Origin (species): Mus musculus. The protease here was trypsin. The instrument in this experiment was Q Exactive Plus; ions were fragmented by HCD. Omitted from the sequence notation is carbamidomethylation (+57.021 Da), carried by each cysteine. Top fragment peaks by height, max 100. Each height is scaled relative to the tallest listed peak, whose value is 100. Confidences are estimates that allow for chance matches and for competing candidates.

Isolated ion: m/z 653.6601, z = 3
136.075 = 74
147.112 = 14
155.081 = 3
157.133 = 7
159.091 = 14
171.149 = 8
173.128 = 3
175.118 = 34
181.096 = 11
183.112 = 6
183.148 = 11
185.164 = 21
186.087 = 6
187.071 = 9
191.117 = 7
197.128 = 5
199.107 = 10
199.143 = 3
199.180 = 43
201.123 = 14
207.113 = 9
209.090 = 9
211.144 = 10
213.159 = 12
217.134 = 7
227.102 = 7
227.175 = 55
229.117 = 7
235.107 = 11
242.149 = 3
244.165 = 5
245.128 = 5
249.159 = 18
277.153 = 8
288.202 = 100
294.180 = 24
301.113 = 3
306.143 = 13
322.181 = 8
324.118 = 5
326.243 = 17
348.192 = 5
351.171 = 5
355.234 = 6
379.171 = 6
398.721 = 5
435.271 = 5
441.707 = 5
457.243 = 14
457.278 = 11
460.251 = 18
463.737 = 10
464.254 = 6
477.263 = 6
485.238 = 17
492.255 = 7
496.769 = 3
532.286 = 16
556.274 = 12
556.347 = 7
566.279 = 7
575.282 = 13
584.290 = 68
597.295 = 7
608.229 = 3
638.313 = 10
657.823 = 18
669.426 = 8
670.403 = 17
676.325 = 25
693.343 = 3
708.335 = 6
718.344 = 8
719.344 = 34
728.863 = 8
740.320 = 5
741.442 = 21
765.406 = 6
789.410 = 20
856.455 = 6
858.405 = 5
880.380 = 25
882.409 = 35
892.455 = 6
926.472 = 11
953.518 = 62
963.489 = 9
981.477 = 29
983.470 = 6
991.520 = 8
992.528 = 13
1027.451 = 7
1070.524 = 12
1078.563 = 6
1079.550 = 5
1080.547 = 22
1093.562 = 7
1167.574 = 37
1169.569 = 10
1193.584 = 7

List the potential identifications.
EPLYAAFPGSHLTN(deam)GDLR
Match probability: 0.99
Could also be: none

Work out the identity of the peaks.
- y1, 175.12
- y2, 288.20
- y4, 460.25
- y5, 575.28
- y6, 676.33
- y7, 789.41
- y8, 926.47
- y8^2, 463.74
- y10, 1070.52
- y11, 1167.57
- y11^2, 584.29
- y12^2, 657.82
- y13^2, 693.34
- y14^2, 728.86
- b2, 227.10
- b2-18, 209.09
- b4-18, 485.24
- b5-18, 556.27
- a2, 199.11
- internal YAA, 306.14
- internal LYA, 348.19
- internal PGSH, 379.17
- internal PGSHL, 492.26
- imm Y, 136.08

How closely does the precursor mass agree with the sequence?
With a calculated m/z of 653.6584, the error comes to +2.6 ppm.

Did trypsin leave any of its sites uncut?
No.

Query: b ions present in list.
b2.

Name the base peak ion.
At m/z 288.202 the ion is y2, which denotes the last 2 residues (LR), charge 1+.